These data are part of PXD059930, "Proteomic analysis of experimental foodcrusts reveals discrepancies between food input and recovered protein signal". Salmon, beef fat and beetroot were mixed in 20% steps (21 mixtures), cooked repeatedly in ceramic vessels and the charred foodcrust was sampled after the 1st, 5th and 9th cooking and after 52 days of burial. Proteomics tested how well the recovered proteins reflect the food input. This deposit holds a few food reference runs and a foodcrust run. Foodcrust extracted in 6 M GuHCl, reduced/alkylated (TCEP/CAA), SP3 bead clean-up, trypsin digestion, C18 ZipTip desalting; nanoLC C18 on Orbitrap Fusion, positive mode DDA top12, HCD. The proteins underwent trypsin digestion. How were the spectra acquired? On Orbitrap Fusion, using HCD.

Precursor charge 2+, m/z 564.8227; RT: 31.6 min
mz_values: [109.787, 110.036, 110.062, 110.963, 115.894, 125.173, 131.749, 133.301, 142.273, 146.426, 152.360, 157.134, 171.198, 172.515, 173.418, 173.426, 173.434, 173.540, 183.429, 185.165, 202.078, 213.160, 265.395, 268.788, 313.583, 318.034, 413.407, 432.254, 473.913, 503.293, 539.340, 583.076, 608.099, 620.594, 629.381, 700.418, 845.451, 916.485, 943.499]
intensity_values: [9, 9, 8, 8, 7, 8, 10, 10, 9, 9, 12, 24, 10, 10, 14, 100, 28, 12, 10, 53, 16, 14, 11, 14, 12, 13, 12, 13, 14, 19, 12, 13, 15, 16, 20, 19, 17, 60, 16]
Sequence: VIAENVAGLSR
Confidence in the match: 0.90
Runners-up: none found
Modified residues: none | Mass error: +0.9 ppm | Intensity explained: 26% | Taxon: Salmo salar | Order not shown by the fragments: V1-I2, E4-V6, G8-R11
Ion assignments: 185.17 -> a2; 213.16 -> b2; 432.25 -> y4; 503.29 -> y5; 845.45 -> y8; 916.49 -> y9